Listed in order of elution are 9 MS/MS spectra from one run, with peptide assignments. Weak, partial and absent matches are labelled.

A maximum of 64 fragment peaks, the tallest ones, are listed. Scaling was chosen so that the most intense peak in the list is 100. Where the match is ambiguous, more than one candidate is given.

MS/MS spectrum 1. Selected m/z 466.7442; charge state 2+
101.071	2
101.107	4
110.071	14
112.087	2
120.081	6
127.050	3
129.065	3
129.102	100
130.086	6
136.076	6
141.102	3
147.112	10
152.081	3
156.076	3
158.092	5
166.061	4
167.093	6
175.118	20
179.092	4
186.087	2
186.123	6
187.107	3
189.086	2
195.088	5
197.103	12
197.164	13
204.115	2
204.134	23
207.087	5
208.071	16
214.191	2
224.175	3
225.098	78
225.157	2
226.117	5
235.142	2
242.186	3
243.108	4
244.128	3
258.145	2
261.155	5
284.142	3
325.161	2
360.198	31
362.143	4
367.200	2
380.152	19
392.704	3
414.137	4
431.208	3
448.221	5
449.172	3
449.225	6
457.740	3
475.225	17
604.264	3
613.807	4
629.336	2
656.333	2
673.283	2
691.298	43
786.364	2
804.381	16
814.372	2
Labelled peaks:
y6	691.298
y3	360.198
y1	175.118
y4	475.225
y7	804.381
y1-NH3	158.092
a1	101.107
b2-H2O	224.175
b2	242.186
precursor-H2O++	457.740
y5	604.264
y6-H2O	673.283
imm R-NH3	112.087
b2-NH3	225.157
y7-H2O	786.364
imm Q	101.071
a2	214.191
Peptide call: KISEN[Deamidated]GQR
Estimated confidence: firm
Other possibilities: none in contention
Modifications: deamidation on N5 | From protein: S16a (DASC09_011340, A0AAV5QHH3) | Location: 123-130

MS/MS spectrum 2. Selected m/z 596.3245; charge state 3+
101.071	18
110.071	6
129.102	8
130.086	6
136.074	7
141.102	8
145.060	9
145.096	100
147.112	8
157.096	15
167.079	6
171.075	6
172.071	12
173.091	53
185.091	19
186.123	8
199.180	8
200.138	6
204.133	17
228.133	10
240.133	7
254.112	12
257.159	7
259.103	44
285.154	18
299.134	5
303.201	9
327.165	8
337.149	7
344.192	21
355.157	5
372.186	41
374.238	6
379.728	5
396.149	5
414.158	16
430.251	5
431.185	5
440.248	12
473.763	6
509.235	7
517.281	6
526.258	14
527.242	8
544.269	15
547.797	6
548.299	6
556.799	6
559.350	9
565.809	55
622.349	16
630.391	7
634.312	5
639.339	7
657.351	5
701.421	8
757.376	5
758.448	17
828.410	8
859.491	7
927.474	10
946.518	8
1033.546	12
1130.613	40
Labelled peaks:
a2	145.096
y12++	565.809
b2	173.091
internal SGN	259.103
internal SGNI	372.186
y12	1130.613
internal PS	185.091
internal GNI	285.154
y8	758.448
y2	204.133
b5-NH3	414.158
y13++	622.349
internal VG	157.096
b6	544.269
b6-H2O	526.258
y11	1033.546
internal GN	172.071
internal NI	228.133
y3	303.201
y5	559.350
internal SG	145.060
y1-H2O	129.102
y10	946.518
y1	147.112
b6-NH3	527.242
y2-H2O	186.123
y7	701.421
internal AK[Carbamidomethyl]	257.159
y9	859.491
b7-H2O	639.339
y6	630.391
internal NI-CO	200.138
y12-H2O++	556.799
y10++	473.763
y4	374.238
internal PS-H2O	167.079
y11++	517.281
y1-NH3	130.086
b5	431.185
b7	657.351
y9++	430.251
y8++	379.728
b4-H2O	299.134
Peptide call: TASGNIIPSSTGAAK[Carbamidomethyl]AVGK
Estimated confidence: good
Other possibilities: none in contention
Modifications: carbamidomethylation on K15 | From protein: Glyceraldehyde-3-phosphate dehydrogenase (DASC09_001690, A0AAV5QDP2) | Location: 198-216

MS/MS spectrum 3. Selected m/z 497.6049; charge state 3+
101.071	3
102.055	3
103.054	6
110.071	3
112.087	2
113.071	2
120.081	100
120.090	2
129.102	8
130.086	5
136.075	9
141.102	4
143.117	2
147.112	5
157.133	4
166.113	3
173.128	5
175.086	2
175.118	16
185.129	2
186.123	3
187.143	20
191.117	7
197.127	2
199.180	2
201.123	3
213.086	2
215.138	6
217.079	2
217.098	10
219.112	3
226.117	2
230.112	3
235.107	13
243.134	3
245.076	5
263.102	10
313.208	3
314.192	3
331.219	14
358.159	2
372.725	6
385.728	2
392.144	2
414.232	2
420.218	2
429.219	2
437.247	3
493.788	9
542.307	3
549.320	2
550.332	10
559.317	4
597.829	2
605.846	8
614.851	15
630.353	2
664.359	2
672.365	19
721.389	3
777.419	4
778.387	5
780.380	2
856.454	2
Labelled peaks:
imm F	120.081
y10++	672.365
y1	175.118
y9++	614.851
y2	331.219
a2	235.107
y8++	550.332
b2	263.102
y7++	493.788
y9-H2O++	605.846
y5++	372.725
internal EL-CO	215.138
internal DE	245.076
y2-H2O	313.208
y2-NH3	314.192
y4-NH3	542.307
imm E	102.055
y2++	166.113
internal EL	243.134
y6++	437.247
imm R-NH3	112.087
internal DEL	358.159
y3-NH3	429.219
b3	392.144
internal DE-CO	217.079
y6-NH3	856.454
internal K[Carbamidomethyl]ID	414.232
Peptide call: FDELLEK[Carbamidomethyl]IDRR
Estimated confidence: fair
Other possibilities: none in contention

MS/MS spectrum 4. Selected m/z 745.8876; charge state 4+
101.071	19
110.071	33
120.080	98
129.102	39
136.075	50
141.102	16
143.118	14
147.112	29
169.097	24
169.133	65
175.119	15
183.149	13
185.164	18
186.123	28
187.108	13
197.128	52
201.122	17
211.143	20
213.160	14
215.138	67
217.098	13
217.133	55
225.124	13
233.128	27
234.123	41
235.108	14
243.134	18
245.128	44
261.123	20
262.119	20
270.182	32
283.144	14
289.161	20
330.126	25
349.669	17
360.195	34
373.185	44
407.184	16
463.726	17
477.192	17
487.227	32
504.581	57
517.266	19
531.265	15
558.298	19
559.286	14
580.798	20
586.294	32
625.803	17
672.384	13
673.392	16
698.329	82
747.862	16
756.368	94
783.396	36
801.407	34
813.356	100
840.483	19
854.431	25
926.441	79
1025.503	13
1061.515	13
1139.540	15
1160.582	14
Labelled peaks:
y7	813.356
imm F	120.080
y19+++	756.368
y6	698.329
y8	926.441
imm Y	136.075
y1	147.112
y6++	349.669
b2	201.122
y8++	463.726
y7++	407.184
Peptide call: ISVISGVGVRNYYAKLGFELDGPYM[Oxidation]SK at M+1
Estimated confidence: tentative
Other possibilities: none in contention

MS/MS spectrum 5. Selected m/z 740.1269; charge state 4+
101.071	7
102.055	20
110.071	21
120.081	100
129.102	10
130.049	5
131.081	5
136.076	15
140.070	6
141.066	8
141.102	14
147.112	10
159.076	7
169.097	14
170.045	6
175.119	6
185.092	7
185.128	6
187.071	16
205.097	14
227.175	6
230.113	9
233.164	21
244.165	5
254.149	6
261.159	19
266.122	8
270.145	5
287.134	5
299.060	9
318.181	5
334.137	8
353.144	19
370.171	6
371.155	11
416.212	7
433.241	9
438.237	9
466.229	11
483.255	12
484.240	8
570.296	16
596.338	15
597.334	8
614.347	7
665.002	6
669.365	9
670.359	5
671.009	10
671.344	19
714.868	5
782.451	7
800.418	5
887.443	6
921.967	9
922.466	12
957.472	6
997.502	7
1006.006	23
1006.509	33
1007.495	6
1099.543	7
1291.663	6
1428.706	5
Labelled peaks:
imm F	120.081
y18++ isotope	1006.509
y18++	1006.006
imm H	110.071
internal LF-CO	233.164
imm E	102.055
internal LF	261.159
y18+++ isotope	671.344
y5	570.296
internal GE	187.071
b6-H2O	596.338
internal PA-CO	141.102
internal FG	205.097
internal PA	169.097
y16++ isotope	922.466
b5-H2O	483.255
b4-NH3	371.155
y1-H2O	129.102
y18+++	671.009
y1	147.112
y16++	921.967
b2	230.113
y6	669.365
y4	433.241
b5-NH3	484.240
internal FGE	334.137
internal TG-H2O	141.066
internal QH	266.122
y7	782.451
y4-NH3	416.212
y18-NH3++	997.502
internal TG	159.076
a1	101.071
b6	614.347
b4-H2O	370.171
internal IL	227.175
y11	1291.663
y17++	957.472
b8-H2O	800.418
internal TG-CO	131.081
internal PAT	270.145
y12++	714.868
internal LFG	318.181
b3	287.134
Peptide call: QTGTILFGEPATNAQHSFFQLVHQGTK
Estimated confidence: firm
Other possibilities: none in contention
Modifications: none | From protein: Glucose-6-phosphate isomerase (DASC09_046100, A0AAV5QQR8) | Location: 384-410

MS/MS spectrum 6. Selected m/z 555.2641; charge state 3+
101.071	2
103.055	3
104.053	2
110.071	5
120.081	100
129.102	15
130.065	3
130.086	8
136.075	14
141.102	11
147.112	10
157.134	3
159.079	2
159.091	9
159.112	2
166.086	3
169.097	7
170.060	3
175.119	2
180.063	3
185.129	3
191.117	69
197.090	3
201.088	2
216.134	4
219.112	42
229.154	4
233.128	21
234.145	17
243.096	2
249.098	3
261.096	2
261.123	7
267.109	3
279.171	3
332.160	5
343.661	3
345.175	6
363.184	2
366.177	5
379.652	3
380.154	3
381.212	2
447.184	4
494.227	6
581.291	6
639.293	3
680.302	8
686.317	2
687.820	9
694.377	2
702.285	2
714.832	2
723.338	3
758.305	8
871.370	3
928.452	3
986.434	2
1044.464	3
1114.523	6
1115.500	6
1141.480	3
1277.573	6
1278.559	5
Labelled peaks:
imm F	120.081
a2	191.117
b2	219.112
internal PY-CO	233.128
y2	234.145
y1-H2O	129.102
imm Y	136.075
internal AP-CO	141.102
y1	147.112
y11++	687.820
imm W	159.091
b7	758.305
y5	680.302
y1-NH3	130.086
internal PY	261.123
internal AP	169.097
y9	1114.523
y3-H2O	345.175
y4	494.227
y10	1277.573
internal APY	332.160
y2-H2O	216.134
y12++	723.338
y10++	639.293
y12-NH3++	714.832
y3	363.184
imm M	104.053
Peptide call: AFAPYADLIWMESK plus a sodium ion in place of a proton (+21.982 Da), site not determined
Estimated confidence: good
Other possibilities: none in contention
From protein: Isocitrate lyase (DASC09_003340, A0AAV5QE71) | Location: 391-404

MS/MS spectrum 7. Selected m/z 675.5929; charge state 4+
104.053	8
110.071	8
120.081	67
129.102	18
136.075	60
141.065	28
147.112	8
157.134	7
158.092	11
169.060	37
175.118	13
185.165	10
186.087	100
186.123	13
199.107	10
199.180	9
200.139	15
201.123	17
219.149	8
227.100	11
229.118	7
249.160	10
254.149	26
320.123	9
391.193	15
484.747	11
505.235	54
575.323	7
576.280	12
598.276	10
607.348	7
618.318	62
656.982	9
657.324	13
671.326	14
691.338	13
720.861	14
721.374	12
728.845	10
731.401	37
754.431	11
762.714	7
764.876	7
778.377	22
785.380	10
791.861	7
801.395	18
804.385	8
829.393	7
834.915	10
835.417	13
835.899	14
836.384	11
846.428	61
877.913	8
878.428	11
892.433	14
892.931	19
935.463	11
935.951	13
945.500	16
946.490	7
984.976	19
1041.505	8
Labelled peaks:
b2	186.087
imm F	120.081
y5	618.318
y7	846.428
y4	505.235
y6	731.401
b2-NH3	169.060
b19++	984.976
internal SL	201.123
y8	945.500
y3	391.193
precursor-NH3++++	671.326
y17++	935.463
a2	158.092
y15++	878.428
internal DGF	320.123
b17++	877.913
b16++	804.385
b20++	1041.505
internal ID	229.118
y21+++	762.714
y7-NH3	829.393
Peptide call: ANIDGFLVGGASLKPEFVDIINSRE, carrying a potassium ion in place of a proton (+37.956 Da) at an undetermined site
Estimated confidence: tentative
Other possibilities: none in contention

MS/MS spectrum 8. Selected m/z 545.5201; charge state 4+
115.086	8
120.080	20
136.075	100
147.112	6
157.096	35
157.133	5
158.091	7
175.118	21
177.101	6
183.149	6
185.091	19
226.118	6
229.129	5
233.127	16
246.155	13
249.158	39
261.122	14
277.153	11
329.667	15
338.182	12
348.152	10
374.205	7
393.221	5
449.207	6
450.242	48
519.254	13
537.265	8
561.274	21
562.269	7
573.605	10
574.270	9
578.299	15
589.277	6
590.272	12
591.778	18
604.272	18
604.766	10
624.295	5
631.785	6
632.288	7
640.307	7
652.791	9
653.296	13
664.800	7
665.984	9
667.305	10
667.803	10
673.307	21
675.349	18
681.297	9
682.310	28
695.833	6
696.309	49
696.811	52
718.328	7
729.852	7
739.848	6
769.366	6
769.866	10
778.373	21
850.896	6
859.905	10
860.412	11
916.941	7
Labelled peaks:
imm Y	136.075
y4	450.242
internal YI-CO	249.158
a2	157.096
y1	175.118
y5-NH3	561.274
y12++	673.307
y14++	778.373
imm F	120.080
b2	185.091
y11++	591.778
y6	675.349
internal PY-CO	233.127
y6-NH3++	329.667
y5	578.299
internal PY	261.122
y2	246.155
y6++	338.182
y15++ isotope	860.412
internal YI	277.153
b3	348.152
y14-NH3++	769.866
y15++	859.905
internal PYIY	537.265
y13++	729.852
y12-NH3++	664.800
internal PYI	374.205
y1-NH3	158.091
y15-H2O++	850.896
y14-H2O++	769.366
internal PQ	226.118
b5	624.295
y3	393.221
y2-NH3	229.129
Peptide call: SPYIYPLYGLGELPQGFAR plus a potassium ion in place of a proton (+37.956 Da), site not determined
Estimated confidence: good
Other possibilities: none in contention
From protein: Rab GDP dissociation inhibitor (DASC09_040620, A0AAV5QQ44) | Location: 220-238

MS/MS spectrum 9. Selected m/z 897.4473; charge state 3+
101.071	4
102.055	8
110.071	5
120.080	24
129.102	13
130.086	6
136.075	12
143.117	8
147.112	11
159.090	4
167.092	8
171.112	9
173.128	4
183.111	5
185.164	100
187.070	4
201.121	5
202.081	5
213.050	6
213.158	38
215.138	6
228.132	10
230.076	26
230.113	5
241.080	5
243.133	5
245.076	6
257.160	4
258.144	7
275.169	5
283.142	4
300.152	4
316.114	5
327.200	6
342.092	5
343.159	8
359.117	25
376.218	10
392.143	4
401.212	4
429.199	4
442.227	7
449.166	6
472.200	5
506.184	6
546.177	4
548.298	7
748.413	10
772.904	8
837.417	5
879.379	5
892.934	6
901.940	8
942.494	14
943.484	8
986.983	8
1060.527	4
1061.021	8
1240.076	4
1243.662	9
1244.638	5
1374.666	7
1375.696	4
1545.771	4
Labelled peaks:
a2	185.164
b2	213.158
internal ND	230.076
internal NDE	359.117
imm F	120.080
y8	942.494
y1-H2O	129.102
y1	147.112
y3	376.218
y7	748.413
internal IN	228.132
internal GI	171.112
y11	1243.662
y14++	772.904
y16++	901.940
y19++ isotope	1061.021
internal GI-CO	143.117
imm E	102.055
internal IND	343.159
b4	442.227
y2-NH3	258.144
y5	548.298
y1-NH3	130.086
b3	327.200
internal DE	245.076
internal IT	215.138
y16-H2O++	892.934
internal DEFG	449.166
internal NDEF	506.184
y15++	837.417
internal EEG	316.114
internal ND-CO	202.081
internal IE	243.133
internal TQ	230.113
imm H	110.071
y2	275.169
internal INDE	472.200
internal TV	201.121
internal TV-H2O	183.111
y19++	1060.527
imm Q	101.071
internal GIE	300.152
internal TV-CO	173.128
y2-H2O	257.160
internal DEF	392.143
internal EG	187.070
Peptide call: VINDEFGIEEGLMTTVH[Carbamidomethyl]SITATQK
Estimated confidence: fair
Other possibilities: none in contention

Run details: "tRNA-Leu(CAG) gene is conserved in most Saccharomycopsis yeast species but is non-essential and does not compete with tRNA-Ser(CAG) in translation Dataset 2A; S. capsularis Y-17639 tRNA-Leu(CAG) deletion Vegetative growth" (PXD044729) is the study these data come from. The biological material was derived from Saccharomycopsis capsularis. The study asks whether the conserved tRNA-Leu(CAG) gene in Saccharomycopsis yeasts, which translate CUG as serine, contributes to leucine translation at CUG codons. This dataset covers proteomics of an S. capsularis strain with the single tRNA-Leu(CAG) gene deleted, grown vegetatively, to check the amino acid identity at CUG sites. Conditions of this sample: strain: NRRL Y-17639; genotype: tRNA-Leu(CAG) deletion; material: cells; medium: YPD agar; time: 3 days vegetative growth. The sample was digested using trypsin. Instrument: Q Exactive; fragmentation: HCD.